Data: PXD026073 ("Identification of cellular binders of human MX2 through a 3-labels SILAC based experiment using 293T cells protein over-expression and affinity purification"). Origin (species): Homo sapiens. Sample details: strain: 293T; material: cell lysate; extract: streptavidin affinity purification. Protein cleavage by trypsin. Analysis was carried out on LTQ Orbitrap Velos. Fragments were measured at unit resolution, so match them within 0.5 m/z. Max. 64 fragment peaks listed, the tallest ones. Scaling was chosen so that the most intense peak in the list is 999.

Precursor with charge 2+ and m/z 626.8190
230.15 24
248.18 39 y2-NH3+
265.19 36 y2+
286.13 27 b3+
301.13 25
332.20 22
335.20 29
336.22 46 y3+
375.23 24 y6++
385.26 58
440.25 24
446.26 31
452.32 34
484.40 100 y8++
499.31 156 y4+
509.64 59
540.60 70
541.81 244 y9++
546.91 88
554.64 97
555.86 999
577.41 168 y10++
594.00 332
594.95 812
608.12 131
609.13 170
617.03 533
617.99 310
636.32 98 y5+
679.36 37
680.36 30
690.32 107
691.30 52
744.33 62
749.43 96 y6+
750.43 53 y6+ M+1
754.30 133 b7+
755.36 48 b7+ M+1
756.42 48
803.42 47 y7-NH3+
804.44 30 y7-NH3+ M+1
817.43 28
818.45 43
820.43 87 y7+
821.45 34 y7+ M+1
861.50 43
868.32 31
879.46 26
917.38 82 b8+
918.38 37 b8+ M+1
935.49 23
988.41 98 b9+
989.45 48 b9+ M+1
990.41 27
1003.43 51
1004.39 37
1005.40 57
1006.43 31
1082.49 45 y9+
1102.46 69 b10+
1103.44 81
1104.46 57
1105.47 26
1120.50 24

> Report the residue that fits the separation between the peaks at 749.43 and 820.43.
The difference is 71.00, which corresponds to alanine (A), residue mass 71.04.

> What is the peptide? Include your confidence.
#1 VADM(+15.99)ALHYANK(+4.03) (99%)

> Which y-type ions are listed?
y2, y3, y4, y5, y6, y7, y8, y9 and y10.

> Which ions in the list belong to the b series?
b3, b7, b8, b9 and b10.